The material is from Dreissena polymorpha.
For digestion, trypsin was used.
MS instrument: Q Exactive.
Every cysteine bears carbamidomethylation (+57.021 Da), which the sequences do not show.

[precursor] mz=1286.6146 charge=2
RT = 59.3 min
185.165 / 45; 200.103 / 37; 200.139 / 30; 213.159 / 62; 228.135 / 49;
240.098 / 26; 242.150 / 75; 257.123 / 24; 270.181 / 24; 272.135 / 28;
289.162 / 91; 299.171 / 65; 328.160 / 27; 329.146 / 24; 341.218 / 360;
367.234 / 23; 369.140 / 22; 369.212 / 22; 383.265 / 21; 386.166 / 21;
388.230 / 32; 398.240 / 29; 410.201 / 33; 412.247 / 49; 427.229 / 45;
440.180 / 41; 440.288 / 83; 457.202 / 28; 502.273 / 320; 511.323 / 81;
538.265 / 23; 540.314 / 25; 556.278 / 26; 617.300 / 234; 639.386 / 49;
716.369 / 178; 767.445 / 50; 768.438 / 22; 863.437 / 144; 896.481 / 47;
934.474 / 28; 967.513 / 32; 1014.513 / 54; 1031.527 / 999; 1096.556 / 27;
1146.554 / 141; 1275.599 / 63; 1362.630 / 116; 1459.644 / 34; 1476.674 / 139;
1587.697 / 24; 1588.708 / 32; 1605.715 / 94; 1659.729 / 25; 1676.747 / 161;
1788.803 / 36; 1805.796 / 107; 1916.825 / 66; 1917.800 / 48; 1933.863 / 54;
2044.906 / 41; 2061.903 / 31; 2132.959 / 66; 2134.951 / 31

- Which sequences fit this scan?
  VLQVAQQEAENSEDPAFVDNVNR
Probability correct: 99%

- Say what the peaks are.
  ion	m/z
a2+	185.17
internal AQ	200.10
internal QV-CO	200.14
b2+	213.16
internal QV	228.14
internal LQ	242.15
internal QQ	257.12
y2-NH3+	272.14
y2+	289.16
internal QVA	299.17
internal AQQ	328.16
internal QEA	329.15
b3+	341.22
internal QQE	386.17
y3+	388.23
internal QVAQ	427.23
b4+	440.29
internal AQQE	457.20
y4+	502.27
b5+	511.32
y5+	617.30
b6+	639.39
y6+	716.37
b7+	767.45
y7+	863.44
b8+	896.48
y8+	934.47
b9+	967.51
y9+	1031.53
b10+	1096.56
y10+	1146.55
y11+	1275.60
y12+	1362.63
y13-NH3+	1459.64
y13+	1476.67
y14-H2O+	1587.70
y14-H2O+ iso1	1588.71
y14+	1605.72
y15-NH3+	1659.73
y15+	1676.75
y16+	1805.80
y17-NH3+	1916.83
y17+	1933.86
y18+	2061.90
y19+	2132.96

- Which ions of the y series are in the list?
  y2, y3, y4, y5, y6, y7, y8, y9, y10, y11, y12, y13, y14, y15, y16, y17, y18 and y19.

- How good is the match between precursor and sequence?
  The expected m/z is 1286.6173, making the error -2.1 ppm.

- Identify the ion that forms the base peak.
  Assignment for m/z 1031.527: y9+, i.e. the last 9 residues (PAFVDNVNR), charge 1+.